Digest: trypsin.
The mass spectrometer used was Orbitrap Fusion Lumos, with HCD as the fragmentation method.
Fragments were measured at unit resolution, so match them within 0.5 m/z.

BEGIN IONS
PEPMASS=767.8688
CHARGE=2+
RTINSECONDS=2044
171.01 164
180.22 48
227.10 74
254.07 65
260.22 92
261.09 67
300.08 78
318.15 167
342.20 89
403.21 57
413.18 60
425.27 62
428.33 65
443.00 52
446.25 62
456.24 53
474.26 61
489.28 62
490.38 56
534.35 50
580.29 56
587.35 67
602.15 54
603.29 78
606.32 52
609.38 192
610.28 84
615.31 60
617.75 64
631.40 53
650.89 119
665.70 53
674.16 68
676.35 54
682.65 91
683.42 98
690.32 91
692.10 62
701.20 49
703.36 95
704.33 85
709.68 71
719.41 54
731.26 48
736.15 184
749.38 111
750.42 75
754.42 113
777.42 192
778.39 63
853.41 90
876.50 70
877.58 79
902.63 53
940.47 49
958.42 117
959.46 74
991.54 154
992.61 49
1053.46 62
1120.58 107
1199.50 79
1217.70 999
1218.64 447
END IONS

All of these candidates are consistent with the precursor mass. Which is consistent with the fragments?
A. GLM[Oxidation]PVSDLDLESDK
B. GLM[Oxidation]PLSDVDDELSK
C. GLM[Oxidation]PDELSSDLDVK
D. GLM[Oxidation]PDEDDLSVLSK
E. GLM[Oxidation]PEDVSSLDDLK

(E)

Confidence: 99%
What each peak is:
- b2, 171.01
- y2, 260.22
- b3-H2O, 300.08
- b3, 318.15
- y5, 603.29
- y11^2, 609.38
- a6, 631.40
- y6, 690.32
- y7, 777.42
- y7 M+1, 778.39
- y8, 876.50
- y9, 991.54
- y9 M+1, 992.61
- y10, 1120.58
- y11-H2O, 1199.50
- y11, 1217.70
- y11 M+1, 1218.64